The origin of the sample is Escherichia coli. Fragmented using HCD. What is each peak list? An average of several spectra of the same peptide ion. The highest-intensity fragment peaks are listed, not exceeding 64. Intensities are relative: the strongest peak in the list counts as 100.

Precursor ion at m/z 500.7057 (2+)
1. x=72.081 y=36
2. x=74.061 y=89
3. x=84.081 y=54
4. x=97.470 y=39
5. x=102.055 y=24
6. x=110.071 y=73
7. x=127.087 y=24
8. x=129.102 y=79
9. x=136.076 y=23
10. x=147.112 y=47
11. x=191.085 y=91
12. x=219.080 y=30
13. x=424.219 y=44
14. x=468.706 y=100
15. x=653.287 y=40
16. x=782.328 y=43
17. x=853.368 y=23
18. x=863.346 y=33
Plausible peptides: {"M[Oxidation]AENN[Deamidated]GGYK": "highly likely, 90%", "M[Oxidation]AEN[Deamidated]NGGYK": "less likely, 5%"}
PTMs: oxidation on M1 and deamidation on N5
Share of listed intensity explained: 67%
Protein match: Fructose-bisphosphate aldolase class 1 (fbaB, P0A991)
Position in protein: 240-248
Residues whose order the peaks leave open: N4-N5, G6-Y8
Marked peaks, assuming the first: 468.706 prec-CH4SO++ | 191.085 a2 | 129.102 y1-H2O | 84.081 immonium K-NH3 | 147.112 y1 | 424.219 y4 | 782.328 y7 | 653.287 y6 | 219.080 b2 | 102.055 immonium E | 853.368 y8 | 136.076 immonium Y